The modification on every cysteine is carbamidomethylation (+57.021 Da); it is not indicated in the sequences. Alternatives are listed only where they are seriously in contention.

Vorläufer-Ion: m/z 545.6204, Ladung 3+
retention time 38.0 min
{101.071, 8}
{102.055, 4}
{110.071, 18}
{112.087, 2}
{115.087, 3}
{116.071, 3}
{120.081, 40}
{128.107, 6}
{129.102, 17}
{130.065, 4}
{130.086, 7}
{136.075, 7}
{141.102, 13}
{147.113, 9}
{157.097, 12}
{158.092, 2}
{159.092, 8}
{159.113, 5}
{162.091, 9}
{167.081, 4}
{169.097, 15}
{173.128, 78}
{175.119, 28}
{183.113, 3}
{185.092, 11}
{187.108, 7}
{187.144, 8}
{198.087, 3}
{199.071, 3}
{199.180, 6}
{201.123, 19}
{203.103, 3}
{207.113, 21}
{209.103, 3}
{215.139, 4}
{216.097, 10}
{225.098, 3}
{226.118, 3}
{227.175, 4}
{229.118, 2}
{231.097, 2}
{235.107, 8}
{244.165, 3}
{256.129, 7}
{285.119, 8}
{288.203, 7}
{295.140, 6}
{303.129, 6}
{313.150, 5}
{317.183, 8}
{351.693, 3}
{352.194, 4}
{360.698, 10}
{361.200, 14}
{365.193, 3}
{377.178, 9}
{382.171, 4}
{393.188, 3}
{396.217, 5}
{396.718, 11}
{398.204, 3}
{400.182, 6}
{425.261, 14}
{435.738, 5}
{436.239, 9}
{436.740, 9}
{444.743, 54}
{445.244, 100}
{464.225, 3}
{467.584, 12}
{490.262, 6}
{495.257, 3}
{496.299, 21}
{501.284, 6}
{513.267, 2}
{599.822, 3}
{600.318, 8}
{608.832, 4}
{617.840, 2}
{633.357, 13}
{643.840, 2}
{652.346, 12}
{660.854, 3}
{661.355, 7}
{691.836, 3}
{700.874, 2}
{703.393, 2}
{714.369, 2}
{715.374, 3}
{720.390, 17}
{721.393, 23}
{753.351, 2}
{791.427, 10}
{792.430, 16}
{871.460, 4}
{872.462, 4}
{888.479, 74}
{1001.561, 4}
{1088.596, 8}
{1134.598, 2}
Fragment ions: 175.119 -> y1 +R; 288.203 -> y2 +L; 425.261 -> y3 +H; 496.299 -> y4 +A; 633.357 -> y5 +H; 317.183 -> y5^2; 720.390 -> y6 +S; 360.698 -> y6^2; 791.427 -> y7 +A; 396.217 -> y7^2; 888.479 -> y8 +P; 444.743 -> y8^2; 1001.561 -> y9 +L; 501.284 -> y9^2; 1088.596 -> y10 +S; 608.832 -> y11^2 +Q; 652.346 -> y12^2 +S; 700.874 -> y13^2 +P; 467.584 -> y13^3; 235.107 -> b2 +FS; 158.092 -> y1-NH3; 351.693 -> y6-H2O^2; 871.460 -> y8-NH3; 435.738 -> y8-H2O^2; 599.822 -> y11-H2O^2; 600.318 -> y11-NH3^2; 207.113 -> a2; 141.102 -> internal PA-CO; 157.097 -> internal SP-CO; 167.081 -> internal SP-H2O; 169.097 -> internal PA; 173.128 -> internal SL-CO; 183.113 -> internal SL-H2O; 185.092 -> internal SP; 198.087 -> internal SQ-H2O; 201.123 -> internal SL; 209.103 -> internal HA; 216.097 -> internal SQ; 225.098 -> internal SH; 256.129 -> internal PAS; 285.119 -> internal SQS-H2O; 295.140 -> internal PSQ-H2O; 303.129 -> internal SQS; 313.150 -> internal PSQ; 393.188 -> internal PASH; 400.182 -> internal SPSQ; 464.225 -> internal PASHA; 513.267 -> internal PSQSL; 101.071 -> immonium Q; 110.071 -> immonium H; 112.087 -> immonium R-NH3; 120.081 -> immonium F
Putative peptide: FSPSQSLPASHAHLR, almost certain, 99%
Molecular formula: C72H111N23O21; Monoisotopic mass: 1633.8325 Da; Mass error: +4.2 ppm; Organism: Homo sapiens; Cleavage: one end was not made by the enzyme; Residues the ladder does not order: F1-S2

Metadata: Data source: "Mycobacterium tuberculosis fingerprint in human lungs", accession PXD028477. The study's record names Homo sapiens and Mycobacterium tuberculosis H37Rv. Sample conditions: material: exhaled breath condensate; extract: total protein, trypsin digest. Cleavage enzyme: trypsin. Data acquired on Q Exactive HF-X.